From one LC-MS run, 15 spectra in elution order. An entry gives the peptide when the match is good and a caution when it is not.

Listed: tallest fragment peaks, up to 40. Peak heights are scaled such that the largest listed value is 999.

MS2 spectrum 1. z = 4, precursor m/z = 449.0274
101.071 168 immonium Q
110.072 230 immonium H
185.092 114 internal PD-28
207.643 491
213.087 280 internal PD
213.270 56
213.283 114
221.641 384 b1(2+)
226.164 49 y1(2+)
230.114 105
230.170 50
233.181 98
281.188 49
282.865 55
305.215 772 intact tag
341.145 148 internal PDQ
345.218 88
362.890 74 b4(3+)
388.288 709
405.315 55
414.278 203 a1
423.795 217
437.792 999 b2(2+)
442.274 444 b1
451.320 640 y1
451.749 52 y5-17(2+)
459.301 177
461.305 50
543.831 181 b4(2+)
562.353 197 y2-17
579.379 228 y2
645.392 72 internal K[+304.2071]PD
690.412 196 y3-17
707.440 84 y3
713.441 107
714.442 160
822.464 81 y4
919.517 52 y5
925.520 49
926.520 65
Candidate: [+304.2071]-HK[+304.2071]PDQQK[+304.2071]
ID confidence: secure, 99%
Monoisotopic mass: 1792.0777 Da | Error: +1.6 ppm | Order not fixed by the main ion series: none

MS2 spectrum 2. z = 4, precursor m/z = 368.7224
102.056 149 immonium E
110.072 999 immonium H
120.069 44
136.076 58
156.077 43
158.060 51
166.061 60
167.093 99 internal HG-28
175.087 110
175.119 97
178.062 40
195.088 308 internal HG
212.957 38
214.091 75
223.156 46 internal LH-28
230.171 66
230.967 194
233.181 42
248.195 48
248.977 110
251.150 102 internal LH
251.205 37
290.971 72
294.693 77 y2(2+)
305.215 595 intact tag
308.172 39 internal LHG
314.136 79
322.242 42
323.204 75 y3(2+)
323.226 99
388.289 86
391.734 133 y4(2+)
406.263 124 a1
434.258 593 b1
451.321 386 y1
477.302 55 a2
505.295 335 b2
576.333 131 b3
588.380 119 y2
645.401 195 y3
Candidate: [+304.2071]-EAALHGHK[+304.2071] as its M+1 isotope
ID confidence: secure, 99%
Monoisotopic mass: 1469.8600 Da | Order not fixed by the main ion series: none

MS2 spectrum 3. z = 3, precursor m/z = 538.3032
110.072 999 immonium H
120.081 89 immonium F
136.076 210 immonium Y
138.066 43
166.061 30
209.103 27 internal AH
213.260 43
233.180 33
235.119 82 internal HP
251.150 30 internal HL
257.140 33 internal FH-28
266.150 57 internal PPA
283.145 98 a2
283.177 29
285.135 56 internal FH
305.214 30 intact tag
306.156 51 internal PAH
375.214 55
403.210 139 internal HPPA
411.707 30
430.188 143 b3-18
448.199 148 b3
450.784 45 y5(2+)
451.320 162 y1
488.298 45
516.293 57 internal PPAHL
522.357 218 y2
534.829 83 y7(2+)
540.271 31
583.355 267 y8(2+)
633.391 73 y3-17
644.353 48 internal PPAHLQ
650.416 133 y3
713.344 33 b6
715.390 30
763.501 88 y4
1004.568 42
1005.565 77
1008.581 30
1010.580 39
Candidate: YFHPPAHLQAK[+304.2071]
ID confidence: secure, 99%
Monoisotopic mass: 1611.8846 Da | Error: +1.9 ppm | Order not fixed by the main ion series: Y1-H3, P5-A6

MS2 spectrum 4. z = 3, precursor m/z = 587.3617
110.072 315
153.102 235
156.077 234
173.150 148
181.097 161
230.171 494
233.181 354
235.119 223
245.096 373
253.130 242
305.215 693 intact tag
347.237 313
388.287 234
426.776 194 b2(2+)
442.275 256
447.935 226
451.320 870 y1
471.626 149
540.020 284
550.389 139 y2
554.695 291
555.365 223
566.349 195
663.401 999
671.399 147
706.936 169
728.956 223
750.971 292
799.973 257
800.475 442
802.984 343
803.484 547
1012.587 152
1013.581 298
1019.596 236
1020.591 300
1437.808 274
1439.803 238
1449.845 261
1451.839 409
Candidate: [+304.2071]-K[+304.2071]DE[+14.0157]TNVK[+304.2071]
ID confidence: outside chance, 30%

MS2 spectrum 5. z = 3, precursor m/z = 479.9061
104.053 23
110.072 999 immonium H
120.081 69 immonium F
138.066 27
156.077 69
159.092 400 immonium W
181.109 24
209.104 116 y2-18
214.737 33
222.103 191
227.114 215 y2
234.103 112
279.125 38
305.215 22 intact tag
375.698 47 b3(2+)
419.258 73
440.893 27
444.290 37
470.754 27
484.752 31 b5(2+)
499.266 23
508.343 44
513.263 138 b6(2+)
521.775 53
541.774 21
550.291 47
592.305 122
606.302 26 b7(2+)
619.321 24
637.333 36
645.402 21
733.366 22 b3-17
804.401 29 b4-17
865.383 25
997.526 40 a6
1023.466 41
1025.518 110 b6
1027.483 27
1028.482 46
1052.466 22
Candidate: [+304.2071]-RC[+57.0215]EAFGWHA
ID confidence: probable, 95%
Monoisotopic mass: 1436.6944 Da | Error: +1.4 ppm | Order not fixed by the main ion series: R1-E3, A4-F5, H8-A9

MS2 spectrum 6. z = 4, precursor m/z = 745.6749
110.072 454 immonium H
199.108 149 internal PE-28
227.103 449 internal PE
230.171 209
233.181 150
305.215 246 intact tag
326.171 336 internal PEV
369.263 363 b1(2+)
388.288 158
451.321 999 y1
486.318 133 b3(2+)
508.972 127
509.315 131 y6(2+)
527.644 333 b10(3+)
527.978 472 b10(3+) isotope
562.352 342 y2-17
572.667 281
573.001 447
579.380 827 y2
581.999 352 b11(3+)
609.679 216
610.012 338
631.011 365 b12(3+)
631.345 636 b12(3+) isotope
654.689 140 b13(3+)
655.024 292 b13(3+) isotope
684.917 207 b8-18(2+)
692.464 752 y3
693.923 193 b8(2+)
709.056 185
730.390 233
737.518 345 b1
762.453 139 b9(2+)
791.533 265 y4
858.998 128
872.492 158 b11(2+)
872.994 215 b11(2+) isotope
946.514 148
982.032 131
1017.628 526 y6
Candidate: [+304.2071]-K[+304.2071]PHASVGTHGYM[+15.9949]APEVLQK[+304.2071] as its M+1 isotope
ID confidence: secure, 99%
Monoisotopic mass: 2977.6629 Da | Order not fixed by the main ion series: P2-H3, A4-T8, P14-E15

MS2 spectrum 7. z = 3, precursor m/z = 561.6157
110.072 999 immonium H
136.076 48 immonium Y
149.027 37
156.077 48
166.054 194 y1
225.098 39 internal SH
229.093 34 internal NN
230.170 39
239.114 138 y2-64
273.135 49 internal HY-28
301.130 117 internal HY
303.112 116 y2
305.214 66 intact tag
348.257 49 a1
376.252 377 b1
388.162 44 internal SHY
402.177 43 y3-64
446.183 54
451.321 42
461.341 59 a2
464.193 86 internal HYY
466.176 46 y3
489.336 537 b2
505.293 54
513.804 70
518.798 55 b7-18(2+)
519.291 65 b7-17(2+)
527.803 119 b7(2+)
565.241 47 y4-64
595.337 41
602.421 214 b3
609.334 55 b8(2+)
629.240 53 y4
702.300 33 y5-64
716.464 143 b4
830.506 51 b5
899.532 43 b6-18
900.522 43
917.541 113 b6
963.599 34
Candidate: [+304.2071]-ALLNNSHYYHM[+15.9949]
ID confidence: secure, 99%
Monoisotopic mass: 1681.8207 Da | Error: +2.7 ppm | Order not fixed by the main ion series: none

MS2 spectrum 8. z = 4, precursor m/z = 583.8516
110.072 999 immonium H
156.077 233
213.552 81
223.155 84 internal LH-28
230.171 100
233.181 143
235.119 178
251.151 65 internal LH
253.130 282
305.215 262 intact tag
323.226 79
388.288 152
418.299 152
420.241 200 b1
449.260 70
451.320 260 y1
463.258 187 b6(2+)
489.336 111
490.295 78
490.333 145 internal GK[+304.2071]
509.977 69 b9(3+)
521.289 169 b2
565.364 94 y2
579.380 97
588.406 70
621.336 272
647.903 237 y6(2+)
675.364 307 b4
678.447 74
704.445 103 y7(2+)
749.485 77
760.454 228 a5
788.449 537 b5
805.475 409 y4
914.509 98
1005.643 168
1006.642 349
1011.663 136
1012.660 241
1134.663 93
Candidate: [+304.2071]-DTPGLHIGK[+304.2071]PE[+14.0157]NK[+304.2071]
ID confidence: probable, 85%
Monoisotopic mass: 2331.3732 Da | Error: +1.7 ppm | Order not fixed by the main ion series: P3-G4, G8-K9, P10-E11

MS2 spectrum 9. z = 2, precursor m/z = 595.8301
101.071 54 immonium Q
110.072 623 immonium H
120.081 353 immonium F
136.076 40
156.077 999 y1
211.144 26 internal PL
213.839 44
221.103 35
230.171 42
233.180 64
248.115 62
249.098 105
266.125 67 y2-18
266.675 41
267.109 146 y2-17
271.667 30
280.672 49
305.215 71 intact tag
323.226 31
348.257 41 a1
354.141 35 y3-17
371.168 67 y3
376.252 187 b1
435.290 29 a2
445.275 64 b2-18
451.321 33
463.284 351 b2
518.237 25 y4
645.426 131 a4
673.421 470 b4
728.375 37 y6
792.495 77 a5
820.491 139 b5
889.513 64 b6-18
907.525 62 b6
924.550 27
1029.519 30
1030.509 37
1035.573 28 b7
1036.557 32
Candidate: [+304.2071]-ASPLFSQH
ID confidence: secure, 99%
Monoisotopic mass: 1189.6416 Da | Error: +3.4 ppm | Order not fixed by the main ion series: P3-L4

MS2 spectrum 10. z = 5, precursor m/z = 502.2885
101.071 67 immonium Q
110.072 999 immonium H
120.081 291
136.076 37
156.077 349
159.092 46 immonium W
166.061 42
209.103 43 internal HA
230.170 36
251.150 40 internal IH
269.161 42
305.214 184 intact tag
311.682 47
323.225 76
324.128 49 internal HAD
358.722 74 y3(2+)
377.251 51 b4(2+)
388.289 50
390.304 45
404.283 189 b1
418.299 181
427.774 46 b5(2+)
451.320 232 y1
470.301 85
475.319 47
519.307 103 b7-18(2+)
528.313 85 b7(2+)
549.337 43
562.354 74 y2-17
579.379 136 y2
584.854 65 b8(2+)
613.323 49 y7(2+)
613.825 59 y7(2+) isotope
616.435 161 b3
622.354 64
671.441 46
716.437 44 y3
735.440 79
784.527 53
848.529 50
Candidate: [+304.2071]-VVIHTSNLIHADWHQK[+304.2071] as its M+1 isotope
ID confidence: probable, 95%
Monoisotopic mass: 2505.4102 Da | Order not fixed by the main ion series: V2-I3, S6-N7, H10-W13

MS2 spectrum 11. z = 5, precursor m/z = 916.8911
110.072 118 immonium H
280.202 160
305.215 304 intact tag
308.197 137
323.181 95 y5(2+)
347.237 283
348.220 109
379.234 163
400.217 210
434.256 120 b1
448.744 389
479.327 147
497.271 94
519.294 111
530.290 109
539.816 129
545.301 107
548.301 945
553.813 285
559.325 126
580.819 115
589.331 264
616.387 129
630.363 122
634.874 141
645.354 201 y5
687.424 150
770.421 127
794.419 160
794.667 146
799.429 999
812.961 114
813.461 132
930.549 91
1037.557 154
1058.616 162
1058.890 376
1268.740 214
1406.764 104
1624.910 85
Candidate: [+304.2071]-ELSK[+304.2071]IPMPVNFN[+0.9840]EPLSMLQRLTEDLEYHELLDR as its M+1 isotope
ID confidence: outside chance, 20%
Could also be: [+304.2071]-ELSK[+304.2071]IPMPVN[+0.9840]FNEPLSMLQRLTEDLEYHELLDR as its M+1 isotope [outside chance, 15%]; [+304.2071]-ELSK[+304.2071]IPMPVNFNEPLSMLQRLTEDLEYHELLDR as its M+2 isotope [outside chance, 15%]

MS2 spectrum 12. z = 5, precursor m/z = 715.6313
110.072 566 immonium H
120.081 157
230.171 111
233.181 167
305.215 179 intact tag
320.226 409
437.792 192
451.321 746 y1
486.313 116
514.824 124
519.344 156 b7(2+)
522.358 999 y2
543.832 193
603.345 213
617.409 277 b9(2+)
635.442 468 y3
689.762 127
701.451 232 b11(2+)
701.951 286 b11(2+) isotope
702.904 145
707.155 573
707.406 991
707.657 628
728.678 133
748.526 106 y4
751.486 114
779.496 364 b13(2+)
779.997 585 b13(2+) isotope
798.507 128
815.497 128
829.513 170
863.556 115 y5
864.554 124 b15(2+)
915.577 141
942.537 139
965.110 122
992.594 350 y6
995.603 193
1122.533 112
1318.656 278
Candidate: [+304.2071]-LVGRPPLPVPAVGIGTVHLHQHEDILAK[+304.2071] as its M+2 isotope
ID confidence: probable, 90%
Monoisotopic mass: 3571.1012 Da | Order not fixed by the main ion series: L1-L7, P8-V9, P10-A11, V12-G13, I14-G15, T16-H22

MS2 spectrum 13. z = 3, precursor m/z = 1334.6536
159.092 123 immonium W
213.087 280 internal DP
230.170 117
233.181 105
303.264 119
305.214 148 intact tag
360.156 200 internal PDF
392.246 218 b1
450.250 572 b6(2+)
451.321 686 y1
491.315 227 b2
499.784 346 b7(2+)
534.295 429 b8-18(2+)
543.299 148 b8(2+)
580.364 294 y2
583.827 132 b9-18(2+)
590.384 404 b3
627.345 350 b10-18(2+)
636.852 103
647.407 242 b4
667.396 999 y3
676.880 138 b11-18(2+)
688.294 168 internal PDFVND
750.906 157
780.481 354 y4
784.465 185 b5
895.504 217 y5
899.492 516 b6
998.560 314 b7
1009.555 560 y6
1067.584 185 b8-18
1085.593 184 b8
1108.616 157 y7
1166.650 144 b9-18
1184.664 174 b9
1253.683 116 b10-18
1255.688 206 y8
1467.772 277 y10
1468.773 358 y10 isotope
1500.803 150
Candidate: [+304.2071]-SVVGHDVSVSVETQGDDWDTDPDFVNDISEK[+304.2071] as its M+2 isotope
ID confidence: secure, 98%
Monoisotopic mass: 3998.9155 Da | Order not fixed by the main ion series: S10-D21, P22-D23

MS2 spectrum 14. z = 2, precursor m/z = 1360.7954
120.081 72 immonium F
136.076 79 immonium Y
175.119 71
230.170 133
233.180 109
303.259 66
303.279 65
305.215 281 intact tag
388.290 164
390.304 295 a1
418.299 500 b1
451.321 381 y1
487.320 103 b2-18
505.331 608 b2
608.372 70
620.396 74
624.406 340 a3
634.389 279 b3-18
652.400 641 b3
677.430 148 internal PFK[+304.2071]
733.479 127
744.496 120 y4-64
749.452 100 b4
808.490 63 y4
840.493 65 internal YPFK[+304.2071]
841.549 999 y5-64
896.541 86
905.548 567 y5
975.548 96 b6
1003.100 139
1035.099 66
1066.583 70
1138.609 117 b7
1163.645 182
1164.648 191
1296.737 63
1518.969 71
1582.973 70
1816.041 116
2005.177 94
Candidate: [+304.2071]-ISFPPEYPFK[+304.2071]PPM[+15.9949]IK[+304.2071] as its M+1 isotope
ID confidence: secure, 99%
Monoisotopic mass: 2718.5641 Da | Order not fixed by the main ion series: P5-E6, P8-K10, P12-I14

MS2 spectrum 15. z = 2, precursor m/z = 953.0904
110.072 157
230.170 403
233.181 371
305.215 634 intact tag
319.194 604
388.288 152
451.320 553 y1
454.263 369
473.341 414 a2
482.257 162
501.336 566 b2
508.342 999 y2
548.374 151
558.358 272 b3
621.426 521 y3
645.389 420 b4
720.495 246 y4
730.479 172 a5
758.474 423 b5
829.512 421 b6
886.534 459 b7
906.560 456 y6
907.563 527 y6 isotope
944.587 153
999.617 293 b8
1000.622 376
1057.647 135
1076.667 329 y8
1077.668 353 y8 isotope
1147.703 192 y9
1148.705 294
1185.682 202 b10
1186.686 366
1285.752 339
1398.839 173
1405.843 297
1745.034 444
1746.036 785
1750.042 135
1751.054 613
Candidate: [+304.2071]-PVGSLAGIGEVLGK[+304.2071]
ID confidence: secure, 99%
Monoisotopic mass: 1904.1592 Da | Error: +3.7 ppm | Order not fixed by the main ion series: P1-V2, G9-E10

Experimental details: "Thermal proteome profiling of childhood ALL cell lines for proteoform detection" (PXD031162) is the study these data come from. The sample material stems from Homo sapiens. The sample: material: cells; health: childhood B cell precursor acute lymphoblastic leukemia; extract: soluble protein after heat treatment; fraction: 55. Peptides were produced with trypsin as the protease. Instrument: Q Exactive HF (fragmentation by HCD).